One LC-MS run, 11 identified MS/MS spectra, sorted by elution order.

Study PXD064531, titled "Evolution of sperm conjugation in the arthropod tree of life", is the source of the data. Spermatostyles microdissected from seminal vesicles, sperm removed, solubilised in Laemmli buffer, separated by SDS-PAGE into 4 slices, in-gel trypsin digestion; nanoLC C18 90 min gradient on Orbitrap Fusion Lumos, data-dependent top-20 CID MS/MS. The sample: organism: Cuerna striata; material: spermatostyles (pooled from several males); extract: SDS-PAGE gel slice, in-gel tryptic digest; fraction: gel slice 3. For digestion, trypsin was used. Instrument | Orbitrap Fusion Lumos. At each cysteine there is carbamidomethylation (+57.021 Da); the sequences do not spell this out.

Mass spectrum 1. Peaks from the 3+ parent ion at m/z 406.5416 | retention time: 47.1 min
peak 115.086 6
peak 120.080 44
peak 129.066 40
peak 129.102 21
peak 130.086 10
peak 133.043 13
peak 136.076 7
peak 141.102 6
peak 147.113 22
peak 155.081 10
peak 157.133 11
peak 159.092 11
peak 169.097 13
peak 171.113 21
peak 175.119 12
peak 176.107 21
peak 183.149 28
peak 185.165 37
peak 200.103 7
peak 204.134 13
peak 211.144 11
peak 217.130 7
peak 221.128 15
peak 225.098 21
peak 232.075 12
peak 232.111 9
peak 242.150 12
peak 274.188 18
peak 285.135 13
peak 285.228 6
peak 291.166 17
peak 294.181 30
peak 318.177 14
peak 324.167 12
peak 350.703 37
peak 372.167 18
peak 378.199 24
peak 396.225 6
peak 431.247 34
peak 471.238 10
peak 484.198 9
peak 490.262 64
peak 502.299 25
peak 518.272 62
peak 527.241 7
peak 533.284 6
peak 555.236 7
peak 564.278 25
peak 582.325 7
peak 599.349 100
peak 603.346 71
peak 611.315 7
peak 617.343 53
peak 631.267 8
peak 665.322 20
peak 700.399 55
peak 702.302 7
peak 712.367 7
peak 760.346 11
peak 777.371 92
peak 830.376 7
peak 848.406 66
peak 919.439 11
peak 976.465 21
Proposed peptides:
* GALGAACVSHFK	confident
Fragment annotation: 147.113: y1, 294.181: y2, 518.272: y4, 617.343: y5, 777.371: y6, 848.406: y7, 919.439: y8, 976.465: y9, 129.066: b2, 242.150: b3, 129.102: y1-H2O, 130.086: y1-NH3, 760.346: y6-NH3, 200.103: internal GAA, 324.167: internal VSH, 372.167: internal SHF, 484.198: internal CVSH, 120.080: F immonium, 133.043: C(cam) immonium
Probably co-isolated: FTWSSGK/2 at m/z 406.70, with 204.134: y2, 291.166: y3, 378.199: y4, 564.278: y5, 665.322: y6

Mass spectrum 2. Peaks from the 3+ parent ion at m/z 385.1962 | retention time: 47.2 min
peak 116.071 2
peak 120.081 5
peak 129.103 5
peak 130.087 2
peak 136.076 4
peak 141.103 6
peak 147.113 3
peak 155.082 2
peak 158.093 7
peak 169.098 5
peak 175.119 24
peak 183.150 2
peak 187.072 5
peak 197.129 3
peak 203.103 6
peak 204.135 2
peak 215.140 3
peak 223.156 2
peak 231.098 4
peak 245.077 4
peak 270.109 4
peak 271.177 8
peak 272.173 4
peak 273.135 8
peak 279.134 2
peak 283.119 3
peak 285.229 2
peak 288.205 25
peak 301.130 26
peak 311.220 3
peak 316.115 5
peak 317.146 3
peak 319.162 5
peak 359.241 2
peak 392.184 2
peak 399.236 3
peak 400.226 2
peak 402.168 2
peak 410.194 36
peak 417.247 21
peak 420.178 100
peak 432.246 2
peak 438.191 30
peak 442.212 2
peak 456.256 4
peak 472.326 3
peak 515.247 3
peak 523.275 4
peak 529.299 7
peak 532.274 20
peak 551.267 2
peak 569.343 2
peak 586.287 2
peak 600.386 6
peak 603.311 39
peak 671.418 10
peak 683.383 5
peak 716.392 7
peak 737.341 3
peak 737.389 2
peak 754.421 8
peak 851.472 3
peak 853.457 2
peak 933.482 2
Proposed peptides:
* HYHIADELR	confident
Fragment annotation: 175.119: y1, 288.205: y2, 417.247: y3, 532.274: y4, 603.311: y5, 716.392: y6, 853.457: y7, 301.130: b2, 438.191: b3, 551.267: b4, 737.341: b6, 158.093: y1-NH3, 271.177: y2-NH3, 399.236: y3-H2O, 400.226: y3-NH3, 515.247: y4-NH3, 586.287: y5-NH3, 283.119: b2-H2O, 420.178: b3-H2O, 273.135: a2, 410.194: a3, 523.275: a4, 187.072: internal AD, 245.077: internal DE, 316.115: internal ADE, 136.076: Y immonium

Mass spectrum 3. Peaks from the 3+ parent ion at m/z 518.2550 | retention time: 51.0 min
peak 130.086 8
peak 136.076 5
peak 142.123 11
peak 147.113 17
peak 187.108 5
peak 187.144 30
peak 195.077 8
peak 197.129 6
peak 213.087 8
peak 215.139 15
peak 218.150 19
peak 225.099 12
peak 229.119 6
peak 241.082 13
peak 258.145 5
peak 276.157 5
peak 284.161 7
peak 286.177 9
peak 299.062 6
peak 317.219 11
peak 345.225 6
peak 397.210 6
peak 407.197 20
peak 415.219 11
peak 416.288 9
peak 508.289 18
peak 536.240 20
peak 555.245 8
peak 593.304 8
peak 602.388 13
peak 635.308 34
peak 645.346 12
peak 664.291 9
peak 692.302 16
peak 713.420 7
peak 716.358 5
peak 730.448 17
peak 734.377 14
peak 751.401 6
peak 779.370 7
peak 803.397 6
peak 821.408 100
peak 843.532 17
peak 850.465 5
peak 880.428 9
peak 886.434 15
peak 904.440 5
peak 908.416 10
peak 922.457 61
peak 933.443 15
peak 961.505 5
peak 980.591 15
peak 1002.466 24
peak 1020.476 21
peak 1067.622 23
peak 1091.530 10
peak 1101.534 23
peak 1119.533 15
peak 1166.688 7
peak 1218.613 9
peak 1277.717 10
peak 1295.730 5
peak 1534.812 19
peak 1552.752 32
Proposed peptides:
* (-17.03)-QRPIDGEEHYGIR	probable
Fragment annotation: 345.225: y3, 508.289: y4, 645.346: y5, 593.304: b5, 779.370: b7, 908.416: b8, 1552.752: precursor, 136.076: Y immonium
Probably co-isolated: QEEVSHIQSVVVAK/3 at m/z 518.28, with 147.113: y1, 218.150: y2, 317.219: y3, 416.288: y4, 602.388: y6, 730.448: y7, 843.532: y8, 980.591: y9, 1067.622: y10, 1166.688: y11, 1295.730: y12

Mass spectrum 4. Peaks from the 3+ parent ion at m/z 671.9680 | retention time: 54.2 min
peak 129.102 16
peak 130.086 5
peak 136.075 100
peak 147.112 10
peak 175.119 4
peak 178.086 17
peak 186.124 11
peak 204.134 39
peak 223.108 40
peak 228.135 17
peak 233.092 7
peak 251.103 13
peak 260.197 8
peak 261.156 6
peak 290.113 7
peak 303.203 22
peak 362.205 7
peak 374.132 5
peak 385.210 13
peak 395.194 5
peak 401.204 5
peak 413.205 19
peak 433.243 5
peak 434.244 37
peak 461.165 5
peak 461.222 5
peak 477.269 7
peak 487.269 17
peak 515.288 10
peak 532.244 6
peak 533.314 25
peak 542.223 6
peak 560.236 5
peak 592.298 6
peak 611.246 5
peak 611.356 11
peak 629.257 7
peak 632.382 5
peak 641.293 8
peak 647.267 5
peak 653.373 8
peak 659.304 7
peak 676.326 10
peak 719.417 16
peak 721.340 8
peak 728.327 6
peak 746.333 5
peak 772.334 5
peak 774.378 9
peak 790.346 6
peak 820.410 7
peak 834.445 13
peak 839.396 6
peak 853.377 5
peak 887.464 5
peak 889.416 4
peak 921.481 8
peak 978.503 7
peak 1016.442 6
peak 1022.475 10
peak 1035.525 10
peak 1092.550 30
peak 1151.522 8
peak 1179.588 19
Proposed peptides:
* NQDTQYLESDVEDSKDK	probable
Fragment annotation: 147.112: y1, 477.269: y4, 592.298: y5, 721.340: y6, 820.410: y7, 1022.475: y9, 1151.522: y10, 129.102: y1-H2O, 130.086: y1-NH3, 136.075: Y immonium
Probably co-isolated: YSGGGSDSVVMVGK/2 at m/z 671.82, with 204.134: y2, 251.103: b2, 303.203: y3, 434.244: y4, 533.314: y5, 632.382: y6, 719.417: y7, 834.445: y8, 921.481: y9, 978.503: y10, 1035.525: y11

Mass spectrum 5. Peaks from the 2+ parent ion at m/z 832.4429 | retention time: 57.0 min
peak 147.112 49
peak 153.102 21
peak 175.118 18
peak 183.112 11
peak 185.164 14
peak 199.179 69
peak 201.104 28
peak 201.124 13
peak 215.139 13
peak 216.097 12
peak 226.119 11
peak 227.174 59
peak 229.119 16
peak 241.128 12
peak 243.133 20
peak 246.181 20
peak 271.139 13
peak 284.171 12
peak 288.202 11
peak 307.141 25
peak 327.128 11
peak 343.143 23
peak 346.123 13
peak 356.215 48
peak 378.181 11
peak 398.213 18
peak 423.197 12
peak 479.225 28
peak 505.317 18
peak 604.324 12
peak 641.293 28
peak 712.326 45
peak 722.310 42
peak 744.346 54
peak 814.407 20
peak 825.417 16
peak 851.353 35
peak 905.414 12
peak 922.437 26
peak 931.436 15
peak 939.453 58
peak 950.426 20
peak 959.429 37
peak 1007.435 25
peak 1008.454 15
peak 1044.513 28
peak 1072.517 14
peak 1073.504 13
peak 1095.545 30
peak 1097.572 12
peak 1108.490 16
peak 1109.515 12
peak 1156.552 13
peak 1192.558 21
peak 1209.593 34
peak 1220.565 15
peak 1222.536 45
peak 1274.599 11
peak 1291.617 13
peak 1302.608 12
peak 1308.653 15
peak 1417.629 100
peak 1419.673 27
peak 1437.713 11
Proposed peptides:
* IIEVNGVNIANENHK	confident
Fragment annotation: 147.112: y1, 284.171: y2, 398.213: y3, 641.293: y5, 712.326: y6, 825.417: y7, 939.453: y8, 1095.545: y10, 1209.593: y11, 1308.653: y12, 1437.713: y13, 227.174: b2, 356.215: b3, 922.437: y8-NH3, 1192.558: y11-NH3, 1291.617: y12-NH3, 1419.673: y13-H2O, 199.179: a2, 271.139: internal VNG
Probably co-isolated: VLPMNTGVEGGETACK/2 at m/z 831.90, with 307.141: y2, 378.181: y3, 479.225: y4, 722.310: y7, 851.353: y8, 950.426: y9, 1007.435: y10, 1108.490: y11, 1222.536: y12

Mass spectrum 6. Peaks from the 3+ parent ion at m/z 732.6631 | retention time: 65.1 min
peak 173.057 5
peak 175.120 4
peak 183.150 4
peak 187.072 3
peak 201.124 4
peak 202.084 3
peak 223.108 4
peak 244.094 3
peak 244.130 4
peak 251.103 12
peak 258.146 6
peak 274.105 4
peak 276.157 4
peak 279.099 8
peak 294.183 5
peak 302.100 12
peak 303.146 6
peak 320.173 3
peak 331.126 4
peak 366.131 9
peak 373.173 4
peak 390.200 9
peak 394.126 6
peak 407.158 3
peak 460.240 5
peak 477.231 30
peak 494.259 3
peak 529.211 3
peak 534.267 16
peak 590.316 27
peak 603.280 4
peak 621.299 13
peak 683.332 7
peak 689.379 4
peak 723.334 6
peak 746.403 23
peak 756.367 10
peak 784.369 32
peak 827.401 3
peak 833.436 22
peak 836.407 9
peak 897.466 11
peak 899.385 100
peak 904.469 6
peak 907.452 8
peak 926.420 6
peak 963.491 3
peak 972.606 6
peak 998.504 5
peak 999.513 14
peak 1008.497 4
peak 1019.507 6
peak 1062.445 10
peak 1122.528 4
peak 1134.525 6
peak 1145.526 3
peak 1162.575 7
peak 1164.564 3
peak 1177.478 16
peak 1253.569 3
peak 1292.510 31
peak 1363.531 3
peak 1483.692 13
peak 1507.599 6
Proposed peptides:
* YRVDSYDYDDASGVISNEK	confident
Fragment annotation: 276.157: y2, 390.200: y3, 477.231: y4, 590.316: y5, 689.379: y6, 746.403: y7, 833.436: y8, 904.469: y9, 1019.507: y10, 1134.525: y11, 320.173: b2, 534.267: b4, 621.299: b5, 784.369: b6, 899.385: b7, 1062.445: b8, 1177.478: b9, 1292.510: b10, 1363.531: b11, 1507.599: b13, 258.146: y2-H2O, 373.173: y3-NH3, 303.146: b2-NH3, 603.280: b5-H2O, 756.367: a6, 187.072: internal DA, 201.124: internal IS, 202.084: internal SN, 223.108: internal SY-CO, 244.094: internal NE, 244.130: internal SGV, 251.103: internal SY, 274.105: internal DAS, 279.099: internal YD, 302.100: internal DDA, 331.126: internal SNE, 366.131: internal DSY, 394.126: internal DYD

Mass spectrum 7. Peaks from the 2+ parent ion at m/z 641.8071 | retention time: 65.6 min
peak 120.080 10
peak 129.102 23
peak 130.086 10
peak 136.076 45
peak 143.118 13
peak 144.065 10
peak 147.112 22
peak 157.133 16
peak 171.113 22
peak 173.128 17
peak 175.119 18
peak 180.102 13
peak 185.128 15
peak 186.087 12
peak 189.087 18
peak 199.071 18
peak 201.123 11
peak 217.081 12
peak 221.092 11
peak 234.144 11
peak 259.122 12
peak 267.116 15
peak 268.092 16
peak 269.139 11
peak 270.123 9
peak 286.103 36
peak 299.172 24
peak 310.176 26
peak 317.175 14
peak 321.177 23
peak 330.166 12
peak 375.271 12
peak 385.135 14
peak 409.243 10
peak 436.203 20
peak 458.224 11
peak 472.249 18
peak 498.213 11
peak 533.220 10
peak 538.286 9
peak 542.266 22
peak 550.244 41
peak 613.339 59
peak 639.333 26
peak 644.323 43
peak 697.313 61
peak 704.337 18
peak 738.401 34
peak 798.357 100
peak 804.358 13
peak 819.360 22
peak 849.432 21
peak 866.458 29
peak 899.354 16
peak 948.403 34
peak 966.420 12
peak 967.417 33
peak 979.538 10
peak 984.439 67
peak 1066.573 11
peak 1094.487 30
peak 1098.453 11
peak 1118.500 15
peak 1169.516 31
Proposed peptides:
* LGQWTFNDSSK	confident
Fragment annotation: 147.112: y1, 234.144: y2, 321.177: y3, 436.203: y4, 550.244: y5, 697.313: y6, 798.357: y7, 984.439: y8, 1169.516: y10, 171.113: b2, 299.172: b3, 129.102: y1-H2O, 130.086: y1-NH3, 533.220: y5-NH3, 267.116: y5-NH3++, 966.420: y8-H2O, 967.417: y8-NH3, 1094.487: y9-H2O, 143.118: a2, 186.087: internal GQ, 120.080: F immonium

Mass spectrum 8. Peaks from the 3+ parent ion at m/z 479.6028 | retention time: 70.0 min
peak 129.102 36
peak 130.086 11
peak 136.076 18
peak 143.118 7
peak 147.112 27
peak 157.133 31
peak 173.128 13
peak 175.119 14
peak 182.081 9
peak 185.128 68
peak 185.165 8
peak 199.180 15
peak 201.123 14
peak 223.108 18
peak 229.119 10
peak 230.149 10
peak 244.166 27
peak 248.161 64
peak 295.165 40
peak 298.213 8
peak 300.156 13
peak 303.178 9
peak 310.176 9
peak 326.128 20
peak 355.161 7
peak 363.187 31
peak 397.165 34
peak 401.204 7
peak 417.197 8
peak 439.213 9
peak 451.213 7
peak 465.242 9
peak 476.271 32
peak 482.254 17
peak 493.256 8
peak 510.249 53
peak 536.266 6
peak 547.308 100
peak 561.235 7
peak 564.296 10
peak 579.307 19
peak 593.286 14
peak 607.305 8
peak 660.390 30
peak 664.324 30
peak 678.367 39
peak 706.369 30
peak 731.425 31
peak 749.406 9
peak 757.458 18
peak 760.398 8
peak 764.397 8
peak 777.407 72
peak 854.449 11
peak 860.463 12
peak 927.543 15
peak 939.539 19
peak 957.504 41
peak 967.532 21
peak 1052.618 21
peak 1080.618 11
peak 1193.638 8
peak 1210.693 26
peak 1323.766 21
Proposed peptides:
* IGMHAPVAIALDTK	confident
Fragment annotation: 147.112: y1, 248.161: y2, 363.187: y3, 476.271: y4, 547.308: y5, 660.390: y6, 731.425: y7, 927.543: y9, 439.213: b4, 510.249: b5, 607.305: b6, 706.369: b7, 777.407: b8, 129.102: y1-H2O, 130.086: y1-NH3, 230.149: y2-H2O, 143.118: a2, 482.254: a5, 579.307: a6, 298.213: internal IAL, 300.156: internal ALD, 326.128: internal GMH, 397.165: internal GMHA, 401.204: internal ALDT

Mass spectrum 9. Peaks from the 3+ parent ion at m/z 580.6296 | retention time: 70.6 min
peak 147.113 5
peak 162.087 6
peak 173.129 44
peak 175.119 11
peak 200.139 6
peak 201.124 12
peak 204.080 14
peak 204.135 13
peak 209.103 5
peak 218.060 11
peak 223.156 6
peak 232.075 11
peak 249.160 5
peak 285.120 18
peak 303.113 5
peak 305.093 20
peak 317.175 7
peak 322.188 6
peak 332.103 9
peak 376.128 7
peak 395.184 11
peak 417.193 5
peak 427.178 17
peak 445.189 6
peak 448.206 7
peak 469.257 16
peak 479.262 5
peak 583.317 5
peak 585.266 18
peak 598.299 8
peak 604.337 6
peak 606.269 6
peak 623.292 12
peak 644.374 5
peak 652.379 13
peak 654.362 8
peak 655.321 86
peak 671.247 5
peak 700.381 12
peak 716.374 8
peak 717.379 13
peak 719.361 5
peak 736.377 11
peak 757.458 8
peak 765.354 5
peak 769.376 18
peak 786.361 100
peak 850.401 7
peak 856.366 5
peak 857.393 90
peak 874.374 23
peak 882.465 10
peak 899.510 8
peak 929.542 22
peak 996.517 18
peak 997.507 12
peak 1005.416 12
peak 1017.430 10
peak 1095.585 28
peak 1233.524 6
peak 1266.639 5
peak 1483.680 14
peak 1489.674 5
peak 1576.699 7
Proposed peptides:
* SIGCNIVNIDAHDLAK	confident
Fragment annotation: 147.113: y1, 583.317: y5, 654.362: y6, 769.376: y7, 882.465: y8, 996.517: y9, 1095.585: y10, 201.124: b2, 200.139: y2-H2O, 173.129: a2

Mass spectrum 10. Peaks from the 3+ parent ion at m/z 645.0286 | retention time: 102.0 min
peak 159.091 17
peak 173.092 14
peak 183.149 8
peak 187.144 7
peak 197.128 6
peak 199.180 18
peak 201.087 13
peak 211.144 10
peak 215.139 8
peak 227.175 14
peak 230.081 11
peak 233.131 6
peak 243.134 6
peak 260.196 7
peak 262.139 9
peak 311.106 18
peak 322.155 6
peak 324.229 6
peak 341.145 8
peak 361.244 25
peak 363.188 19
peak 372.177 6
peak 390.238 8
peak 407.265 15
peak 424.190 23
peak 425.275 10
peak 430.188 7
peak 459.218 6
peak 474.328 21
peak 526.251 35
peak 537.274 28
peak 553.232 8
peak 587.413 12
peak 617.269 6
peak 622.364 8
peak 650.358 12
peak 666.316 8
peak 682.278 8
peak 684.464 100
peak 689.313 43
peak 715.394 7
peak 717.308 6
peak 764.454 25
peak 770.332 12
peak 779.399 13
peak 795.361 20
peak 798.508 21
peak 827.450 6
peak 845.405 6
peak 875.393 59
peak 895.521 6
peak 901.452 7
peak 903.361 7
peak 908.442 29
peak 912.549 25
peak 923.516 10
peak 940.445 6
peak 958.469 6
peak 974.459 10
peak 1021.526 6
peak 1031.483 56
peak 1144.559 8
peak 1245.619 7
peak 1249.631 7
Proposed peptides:
* ILYM(+15.99)IEEINNPLITIK	confident
Fragment annotation: 260.196: y2, 361.244: y3, 474.328: y4, 587.413: y5, 684.464: y6, 798.508: y7, 912.549: y8, 227.175: b2, 390.238: b3, 537.274: b4, 650.358: b5, 779.399: b6, 908.442: b7, 1021.526: b8, 895.521: y8-NH3, 199.180: a2, 622.364: a5, 324.229: internal PLI, 372.177: internal IEE, 424.190: internal LYM(+15.99), 425.275: internal PLIT, 553.232: internal YM(+15.99)IE
Probably co-isolated: AESAAEGATLGVWYYTDK/3 at m/z 644.64, with 201.087: b2, 262.139: y2, 363.188: y3, 526.251: y4, 689.313: y5, 875.393: y6, 974.459: y7, 1031.483: y8, 1144.559: y9, 1245.619: y10

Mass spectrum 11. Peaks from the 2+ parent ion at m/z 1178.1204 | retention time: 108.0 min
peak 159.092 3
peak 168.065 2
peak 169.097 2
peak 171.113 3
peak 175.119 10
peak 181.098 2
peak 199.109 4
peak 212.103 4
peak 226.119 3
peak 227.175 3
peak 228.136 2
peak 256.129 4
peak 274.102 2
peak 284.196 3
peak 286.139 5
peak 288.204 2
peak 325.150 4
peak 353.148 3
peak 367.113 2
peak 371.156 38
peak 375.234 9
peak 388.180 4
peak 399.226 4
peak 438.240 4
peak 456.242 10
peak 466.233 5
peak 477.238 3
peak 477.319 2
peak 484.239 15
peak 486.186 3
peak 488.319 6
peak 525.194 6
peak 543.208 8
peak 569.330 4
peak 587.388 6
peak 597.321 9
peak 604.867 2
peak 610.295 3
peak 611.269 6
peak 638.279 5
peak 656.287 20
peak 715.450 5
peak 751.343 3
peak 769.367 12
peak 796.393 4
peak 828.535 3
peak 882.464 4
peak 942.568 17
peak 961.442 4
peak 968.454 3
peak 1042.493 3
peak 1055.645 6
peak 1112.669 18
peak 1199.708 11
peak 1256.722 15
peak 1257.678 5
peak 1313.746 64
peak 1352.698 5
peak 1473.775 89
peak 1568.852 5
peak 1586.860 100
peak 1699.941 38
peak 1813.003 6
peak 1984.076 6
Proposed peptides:
* GDPTGDIILCGGSGLGGLQVISIR	confident
Fragment annotation: 175.119: y1, 288.204: y2, 375.234: y3, 488.319: y4, 587.388: y5, 715.450: y6, 828.535: y7, 942.568: y9, 1055.645: y10, 1112.669: y11, 1199.708: y12, 1256.722: y13, 1313.746: y14, 1473.775: y15, 1586.860: y16, 1699.941: y17, 1813.003: y18, 371.156: b4, 543.208: b6, 656.287: b7, 769.367: b8, 882.464: b9, 1042.493: b10, 1568.852: y16-H2O, 353.148: b4-H2O, 525.194: b6-H2O, 638.279: b7-H2O, 171.113: internal GL, 181.098: internal PT-H2O, 199.109: internal PT, 227.175: internal II, 256.129: internal PTG, 274.102: internal TGD, 286.139: internal GDI, 399.226: internal GDII, 484.239: internal PTGDI, 597.321: internal PTGDII